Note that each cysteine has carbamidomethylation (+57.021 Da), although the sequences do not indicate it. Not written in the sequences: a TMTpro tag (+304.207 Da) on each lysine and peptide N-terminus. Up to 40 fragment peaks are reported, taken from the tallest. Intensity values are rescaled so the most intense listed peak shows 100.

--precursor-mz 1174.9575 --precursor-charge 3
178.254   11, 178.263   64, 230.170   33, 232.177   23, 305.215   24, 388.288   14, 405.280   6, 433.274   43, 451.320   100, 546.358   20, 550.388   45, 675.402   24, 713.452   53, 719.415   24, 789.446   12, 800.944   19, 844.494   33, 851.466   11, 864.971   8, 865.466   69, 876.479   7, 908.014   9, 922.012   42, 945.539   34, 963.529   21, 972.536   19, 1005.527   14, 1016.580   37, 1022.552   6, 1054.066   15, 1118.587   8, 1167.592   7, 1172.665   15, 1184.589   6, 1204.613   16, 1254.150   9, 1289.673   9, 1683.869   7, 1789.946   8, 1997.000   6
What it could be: {"QLENSEKYEITYEDGVATMYVK": "99%"}
Molecular formula: C139[13C]21H251N29[15N]6O50S
Monoisotopic mass: 3521.8421 Da
Precursor error: +2.4 ppm
Intensity explained: 78%
Cleavages seen: 21 of 21
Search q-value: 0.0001
Source protein: Titin (Ttn, A2ASS6)
Organism: Mus musculus
Observed mass: 3521.851 Da
Order not shown by the fragments: none
Assigned peaks: 305.215 -> tag ion, 405.280 -> a_1, 433.274 -> b_1, 451.320 -> y_1, 546.358 -> b_2, 550.388 -> y_2, 675.402 -> b_3, 713.452 -> y_3, 719.415 -> b_7++, 789.446 -> b_4, 800.944 -> b_8++, 844.494 -> y_4, 865.466 -> b_9++, 876.479 -> b_5, 922.012 -> b_10++, 945.539 -> y_5, 963.529 -> b_11-H2O++, 972.536 -> b_11++, 1005.527 -> b_6, 1016.580 -> y_6, 1054.066 -> b_12++, 1118.587 -> b_13++, 1167.592 -> b_14-NH3++, 1172.665 -> y_8, 1204.613 -> b_15++, 1254.150 -> b_16++, 1289.673 -> b_17++

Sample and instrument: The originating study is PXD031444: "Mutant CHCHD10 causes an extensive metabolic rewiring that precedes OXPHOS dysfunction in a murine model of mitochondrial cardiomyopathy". The sample analysed here came from Mus musculus. Experimental condition: material: heart. The peptides come from proteins digested with trypsin. The fragmentation method was HCD, and the measurements were made on Orbitrap Fusion Lumos.